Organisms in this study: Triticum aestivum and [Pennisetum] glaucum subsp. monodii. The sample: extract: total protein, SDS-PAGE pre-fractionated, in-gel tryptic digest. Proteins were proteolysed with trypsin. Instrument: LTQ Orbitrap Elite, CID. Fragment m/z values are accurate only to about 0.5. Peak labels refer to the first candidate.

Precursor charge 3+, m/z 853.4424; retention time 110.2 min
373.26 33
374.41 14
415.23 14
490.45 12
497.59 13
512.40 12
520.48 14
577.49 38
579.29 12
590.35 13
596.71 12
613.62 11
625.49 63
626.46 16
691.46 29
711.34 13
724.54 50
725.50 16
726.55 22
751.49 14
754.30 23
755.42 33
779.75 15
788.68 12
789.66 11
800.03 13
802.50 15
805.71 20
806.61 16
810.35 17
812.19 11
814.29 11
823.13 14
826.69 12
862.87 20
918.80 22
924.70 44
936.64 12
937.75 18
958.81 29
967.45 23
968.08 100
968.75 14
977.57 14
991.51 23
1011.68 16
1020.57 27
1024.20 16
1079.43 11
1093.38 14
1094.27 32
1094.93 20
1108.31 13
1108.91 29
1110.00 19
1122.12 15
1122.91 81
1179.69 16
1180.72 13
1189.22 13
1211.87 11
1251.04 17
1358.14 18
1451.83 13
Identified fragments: y3+ (373.26), y9++ (497.59), b5+ (512.40), y4+ (520.48), y5+ (577.49), b6+ (625.49), b6+ isotope (626.46), y6+ (724.54), y6+ isotope (725.50), y8+ (936.64), b9+ (937.75), y19++ (1024.20), y10+ (1108.91), y10+ isotope (1110.00), y21++ (1122.12), y11+ or b11+ (1179.69)
Leading candidate: TDVPVISPQELAEADGVLFGFPTR, probability 98%
Mods: none | Chemical formula: C116H180N28O37 | Calculated mass: 2557.3064 Da | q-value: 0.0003 | Observed mass: 2557.305 Da | Order not fixed by the main ion series: T1-V3, P4-V5, S7-Q9, E10-A14, V17-L18, P22-R24